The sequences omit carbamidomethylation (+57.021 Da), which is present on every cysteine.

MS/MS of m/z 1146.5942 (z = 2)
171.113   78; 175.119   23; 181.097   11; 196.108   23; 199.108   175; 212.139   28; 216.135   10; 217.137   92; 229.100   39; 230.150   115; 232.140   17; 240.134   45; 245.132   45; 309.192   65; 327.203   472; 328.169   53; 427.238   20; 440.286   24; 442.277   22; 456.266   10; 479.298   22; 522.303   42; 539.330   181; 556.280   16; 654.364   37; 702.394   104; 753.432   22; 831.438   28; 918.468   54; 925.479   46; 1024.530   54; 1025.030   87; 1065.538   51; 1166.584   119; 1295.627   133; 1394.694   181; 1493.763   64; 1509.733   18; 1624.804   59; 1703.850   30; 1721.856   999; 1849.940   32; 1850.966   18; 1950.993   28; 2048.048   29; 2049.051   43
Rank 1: MIPTKPMVVETFSEYPPLGR [firm]
PTMs: none | Formula: C105H166N24O29S2 | Monoisotopic mass: 2291.1694 Da | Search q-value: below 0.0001
Assigned peaks: [(175.119, "y1"), (232.140, "y2"), (442.277, "y4"), (539.330, "y5"), (702.394, "y6"), (831.438, "y7"), (918.468, "y8"), (1065.538, "y9"), (1166.584, "y10"), (1295.627, "y11"), (1394.694, "y12"), (1493.763, "y13"), (1624.804, "y14"), (1721.856, "y15"), (1849.940, "y16"), (925.479, "y16(2+)"), (1950.993, "y17"), (2048.048, "y18"), (1024.530, "y18(2+)"), (245.132, "b2"), (522.303, "y5-17"), (1703.850, "y15-18"), (217.137, "a2"), (171.113, "int LG"), (181.097, "int PT-18"), (199.108, "int PT"), (212.139, "int TK-18"), (229.100, "int PM"), (230.150, "int TK"), (309.192, "int PTK-18"), (327.203, "int PTK"), (328.169, "int PMV"), (427.238, "int PMVV"), (440.286, "int IPTK"), (456.266, "int KPMV"), (556.280, "int PMVVE"), (654.364, "int PTKPMV"), (1025.030, "y18(2+) 13C"), (2049.051, "y18 13C")]

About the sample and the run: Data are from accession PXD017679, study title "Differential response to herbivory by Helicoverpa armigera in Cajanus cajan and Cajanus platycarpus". Source organism: Cajanus cajan. Conditions of this sample: material: leaf. Protease: trypsin. The instrument in this experiment was Q Exactive HF.